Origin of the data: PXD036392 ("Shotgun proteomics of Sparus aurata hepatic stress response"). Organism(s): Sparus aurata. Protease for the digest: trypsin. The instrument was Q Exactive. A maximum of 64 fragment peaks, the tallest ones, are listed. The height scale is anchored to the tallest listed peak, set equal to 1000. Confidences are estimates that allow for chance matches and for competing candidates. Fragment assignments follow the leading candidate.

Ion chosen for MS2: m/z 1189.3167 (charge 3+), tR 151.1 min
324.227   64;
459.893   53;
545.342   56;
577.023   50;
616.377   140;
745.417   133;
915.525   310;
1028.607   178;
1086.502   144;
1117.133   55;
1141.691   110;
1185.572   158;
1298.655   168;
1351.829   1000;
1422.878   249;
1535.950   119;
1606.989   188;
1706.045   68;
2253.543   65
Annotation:
545.34 → y5
616.38 → y6 +A
745.42 → y7 +E
915.53 → y9 +GI
1028.61 → y10 +L
1141.69 → y11 +L
1351.83 → y13 +PL
1535.95 → y15 +LA
1606.99 → y16 +A
1706.05 → y17 +V
1086.50 → b10
1185.57 → b11 +V
1298.66 → b12 +L
324.23 → internal PLL
Interpretation: VTEDAREEGVVLTSDGTTVALAPLLLGIEAGLLSR
Match probability: 90%
Modifications: none | Elemental formula: C155H265N41O54 | Monoisotopic mass: 3564.9251 Da | Precursor mass error: +0.9 ppm | Bonds covered: 13 of 34 | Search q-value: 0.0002